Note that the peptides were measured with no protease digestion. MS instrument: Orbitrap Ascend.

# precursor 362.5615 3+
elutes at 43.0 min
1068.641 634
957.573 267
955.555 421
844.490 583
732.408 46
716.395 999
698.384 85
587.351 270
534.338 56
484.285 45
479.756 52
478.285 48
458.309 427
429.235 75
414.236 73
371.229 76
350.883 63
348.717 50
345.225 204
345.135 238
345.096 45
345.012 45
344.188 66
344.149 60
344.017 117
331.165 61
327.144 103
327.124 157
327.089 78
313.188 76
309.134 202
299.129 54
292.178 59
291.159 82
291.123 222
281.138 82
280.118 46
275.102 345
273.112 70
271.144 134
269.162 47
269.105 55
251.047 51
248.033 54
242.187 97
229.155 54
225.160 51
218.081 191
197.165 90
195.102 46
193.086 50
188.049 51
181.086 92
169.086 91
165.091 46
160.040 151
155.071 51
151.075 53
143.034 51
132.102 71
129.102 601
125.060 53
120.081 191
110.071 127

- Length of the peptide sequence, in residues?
  Residue count: 9.

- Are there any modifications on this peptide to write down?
  No, none to report.

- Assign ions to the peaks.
  132.102 -> y1 +L | 345.225 -> y3 +RG | 458.309 -> y4 +I | 587.351 -> y5 +E | 716.395 -> y6 +E | 844.490 -> y7 +K | 957.573 -> y8 +L | 242.187 -> b2 +KL | 371.229 -> b6++ | 698.384 -> y6-H2O | 414.236 -> y7-NH3++ | 225.160 -> b2-NH3

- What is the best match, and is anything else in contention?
  * KLKEEIRGL: very strong

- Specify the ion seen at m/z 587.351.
  m/z 587.351 is assigned as y5, that is, the last 5 residues (EIRGL), charge 1+.